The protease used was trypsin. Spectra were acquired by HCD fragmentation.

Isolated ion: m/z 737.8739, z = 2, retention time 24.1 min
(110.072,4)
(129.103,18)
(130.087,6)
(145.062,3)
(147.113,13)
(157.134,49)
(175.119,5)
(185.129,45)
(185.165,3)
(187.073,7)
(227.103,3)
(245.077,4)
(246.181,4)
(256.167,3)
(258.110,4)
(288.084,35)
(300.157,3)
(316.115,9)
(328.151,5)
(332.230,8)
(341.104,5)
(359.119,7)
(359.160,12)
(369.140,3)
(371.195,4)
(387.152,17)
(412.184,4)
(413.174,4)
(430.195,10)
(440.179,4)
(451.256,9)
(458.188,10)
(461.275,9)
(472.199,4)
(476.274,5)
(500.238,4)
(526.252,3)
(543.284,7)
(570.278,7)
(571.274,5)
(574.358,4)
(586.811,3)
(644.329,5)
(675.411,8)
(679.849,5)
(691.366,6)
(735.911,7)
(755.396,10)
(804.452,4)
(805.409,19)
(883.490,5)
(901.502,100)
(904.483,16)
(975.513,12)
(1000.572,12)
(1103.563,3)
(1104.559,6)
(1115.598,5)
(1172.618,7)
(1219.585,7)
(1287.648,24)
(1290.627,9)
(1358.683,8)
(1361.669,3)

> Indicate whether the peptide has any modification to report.
No, none.

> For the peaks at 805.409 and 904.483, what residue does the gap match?
Subtraction gives 99.074, which matches the residue mass of valine (V) (99.068).

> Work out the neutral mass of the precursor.
1473.733 Da, found by subtracting 1.00728 from the m/z and multiplying the difference by 2.

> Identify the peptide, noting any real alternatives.
LAADEAVNSQTEVK [0.99]

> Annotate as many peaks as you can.
157.13 (a2), 185.13 (b2), 805.41 (y7), 129.10 (y1-18), 387.15 (int(AADE)), 904.48 (y8), 147.11 (y1), 975.51 (y9), 359.16 (int(QTE)), 316.12 (int(ADE)), 1290.63 (y12), 543.28 (a6), 1219.59 (y11), 691.37 (y6), 130.09 (y1-17), 1104.56 (y10), 476.27 (y4), 571.27 (b6), 500.24 (b5), 246.18 (y2), 371.20 (b4), 258.11 (int(AAD)), 256.17 (b3), 1361.67 (y13), 300.16 (int(EAV))

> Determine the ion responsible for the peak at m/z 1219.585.
m/z 1219.585 represents y11, namely the last 11 residues (DEAVNSQTEVK), charge 1+.

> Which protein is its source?
Glycosyltransferase (CFC21_009592, A0A9R1ITU9), residues 429 to 442 (other genes whose proteins hold it: 1).

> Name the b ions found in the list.
b2, b3, b4, b5 and b6.